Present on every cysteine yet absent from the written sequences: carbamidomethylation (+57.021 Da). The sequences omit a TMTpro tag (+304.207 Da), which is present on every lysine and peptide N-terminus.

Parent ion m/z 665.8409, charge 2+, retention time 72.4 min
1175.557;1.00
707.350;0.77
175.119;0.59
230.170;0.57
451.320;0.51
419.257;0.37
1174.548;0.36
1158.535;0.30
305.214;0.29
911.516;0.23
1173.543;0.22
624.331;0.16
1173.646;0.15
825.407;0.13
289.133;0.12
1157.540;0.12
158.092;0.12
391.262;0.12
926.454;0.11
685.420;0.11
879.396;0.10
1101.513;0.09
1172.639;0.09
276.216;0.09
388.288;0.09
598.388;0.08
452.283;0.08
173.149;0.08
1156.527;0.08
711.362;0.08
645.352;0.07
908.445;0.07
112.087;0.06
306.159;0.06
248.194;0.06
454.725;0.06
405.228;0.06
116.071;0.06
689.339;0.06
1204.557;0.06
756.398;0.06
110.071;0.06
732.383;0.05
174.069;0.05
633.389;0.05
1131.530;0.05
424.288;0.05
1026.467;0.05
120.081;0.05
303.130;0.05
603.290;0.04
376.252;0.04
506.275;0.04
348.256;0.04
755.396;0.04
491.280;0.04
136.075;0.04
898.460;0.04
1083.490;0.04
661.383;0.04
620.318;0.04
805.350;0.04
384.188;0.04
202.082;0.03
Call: FGDSNTVMR, 99%
Modifications: only the fixed ones
Molecular formula: C50[13C]7H92N14[15N]2O18S
Calculated monoisotopic mass: 1329.6672 Da
Error: +0.1 ppm
Intensity explained: 36%
Cleavages seen: 7 of 8
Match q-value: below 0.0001
Taxon: Homo sapiens
Neutral mass: 1329.667 Da
Order not shown by the fragments: G2-D3
Identified fragments: y6 (707.35); y1 (175.12); cleaved tag (305.21); b3 (624.33); b5 (825.41); y2-NH3 (289.13); y1-NH3 (158.09); b6 (926.45); y8 (879.40); b1 (452.28); b4 (711.36); b6-H2O (908.45); imm(R-NH3) (112.09); y2 (306.16); y3 (405.23); y6-H2O (689.34); a1 (424.29); imm(F) (120.08); internal SNT (303.13); y5-NH3 (603.29); y4 (506.28); a6 (898.46); y5 (620.32); y7-NH3 (805.35)

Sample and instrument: organism=Homo sapiens. The sample was digested using trypsin. Fragmentation by HCD; spectra measured on Orbitrap Exploris 480.